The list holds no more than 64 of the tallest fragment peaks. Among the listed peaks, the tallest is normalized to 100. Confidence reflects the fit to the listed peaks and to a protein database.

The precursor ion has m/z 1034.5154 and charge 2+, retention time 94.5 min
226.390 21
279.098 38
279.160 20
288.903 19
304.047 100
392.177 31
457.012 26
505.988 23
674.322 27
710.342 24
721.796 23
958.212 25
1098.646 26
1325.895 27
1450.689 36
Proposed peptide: DYLLLEEEYILNQEQR
Confidence: probable, 90%
Modifications: none
Calculated monoisotopic mass: 2067.0161 Da
Bonds covered: 4 of 15
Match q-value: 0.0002
Residues the ladder does not order: D1-Y2, E6-L11, N12-R16
Fragment ions:
226.390 21 none
279.098 38 b2
279.160 20 none
288.903 19 none
304.047 100 none
392.177 31 b3
457.012 26 none
505.988 23 none
674.322 27 y5
710.342 24 none
721.796 23 none
958.212 25 none
1098.646 26 none
1325.895 27 none
1450.689 36 y11

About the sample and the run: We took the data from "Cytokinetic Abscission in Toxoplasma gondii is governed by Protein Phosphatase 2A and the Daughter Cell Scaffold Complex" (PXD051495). The biological material was derived from Toxoplasma gondii. Proteins were proteolysed with trypsin. MS instrument: Q Exactive HF.